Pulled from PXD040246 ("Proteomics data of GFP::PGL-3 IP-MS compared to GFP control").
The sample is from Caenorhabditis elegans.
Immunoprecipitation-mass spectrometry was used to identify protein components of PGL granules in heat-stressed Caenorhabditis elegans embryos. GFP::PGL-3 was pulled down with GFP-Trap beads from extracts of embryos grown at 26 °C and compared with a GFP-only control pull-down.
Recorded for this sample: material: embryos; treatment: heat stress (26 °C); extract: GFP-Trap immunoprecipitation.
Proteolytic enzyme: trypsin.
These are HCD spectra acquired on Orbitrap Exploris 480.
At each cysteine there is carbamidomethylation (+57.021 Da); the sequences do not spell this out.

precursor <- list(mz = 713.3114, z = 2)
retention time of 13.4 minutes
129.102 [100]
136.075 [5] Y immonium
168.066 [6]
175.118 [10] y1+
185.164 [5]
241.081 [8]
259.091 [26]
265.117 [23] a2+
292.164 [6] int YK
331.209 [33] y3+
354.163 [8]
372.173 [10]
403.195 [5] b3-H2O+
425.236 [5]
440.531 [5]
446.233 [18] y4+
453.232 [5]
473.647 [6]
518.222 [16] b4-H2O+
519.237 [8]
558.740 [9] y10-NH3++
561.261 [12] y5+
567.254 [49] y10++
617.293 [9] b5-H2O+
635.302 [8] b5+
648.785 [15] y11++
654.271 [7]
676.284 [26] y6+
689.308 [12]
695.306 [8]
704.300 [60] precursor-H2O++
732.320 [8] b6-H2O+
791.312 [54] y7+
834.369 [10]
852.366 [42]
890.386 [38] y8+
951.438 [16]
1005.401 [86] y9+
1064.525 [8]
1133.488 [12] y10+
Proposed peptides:
1) EYKDVDDDDGVR: 99%
Modifications: none
Elemental formula: C58H88N16O26
Calculated monoisotopic mass: 1424.6056 Da
Mass error: +1.9 ppm
Matched intensity: 63%
Bond coverage: 10 of 11
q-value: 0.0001
From protein: Structural maintenance of chromosomes protein 1 (him-1, O01789)
Position in protein: 1009-1020
Order not fixed by the main ion series: G10-V11